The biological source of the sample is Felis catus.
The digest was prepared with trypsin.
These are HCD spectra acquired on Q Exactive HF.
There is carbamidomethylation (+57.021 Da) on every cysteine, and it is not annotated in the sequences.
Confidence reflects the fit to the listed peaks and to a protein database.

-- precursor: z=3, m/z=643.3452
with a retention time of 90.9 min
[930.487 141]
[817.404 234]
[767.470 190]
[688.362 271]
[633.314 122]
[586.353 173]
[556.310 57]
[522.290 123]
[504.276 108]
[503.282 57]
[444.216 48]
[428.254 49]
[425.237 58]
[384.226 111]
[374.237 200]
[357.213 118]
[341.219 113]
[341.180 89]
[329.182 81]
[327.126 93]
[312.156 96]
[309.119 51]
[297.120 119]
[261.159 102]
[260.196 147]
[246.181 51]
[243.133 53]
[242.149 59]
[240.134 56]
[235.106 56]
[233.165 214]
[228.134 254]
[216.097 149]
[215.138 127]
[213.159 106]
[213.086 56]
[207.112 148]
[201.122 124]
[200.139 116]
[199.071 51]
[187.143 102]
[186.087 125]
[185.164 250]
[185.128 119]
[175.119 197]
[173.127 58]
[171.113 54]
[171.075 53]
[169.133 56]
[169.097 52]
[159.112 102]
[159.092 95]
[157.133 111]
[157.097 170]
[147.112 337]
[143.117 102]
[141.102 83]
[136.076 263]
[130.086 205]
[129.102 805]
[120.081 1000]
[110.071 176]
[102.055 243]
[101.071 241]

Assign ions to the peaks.
  147.112 y1+
  260.196 y2+
  374.237 y3+
  503.282 y4+
  688.362 y6+
  817.404 y7+
  930.487 y8+
  522.290 y9++
  213.159 b2+
  341.219 b3+
  428.254 b4+
  556.310 b5+
  129.102 y1-H2O+
  130.086 y1-NH3+
  357.213 y3-NH3+
  185.164 a2+
  329.182 internal-LQS
  101.071 immonium Q
  102.055 immonium E

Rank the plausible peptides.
{"VLQSQLDTLLEGQENIK": "99%"}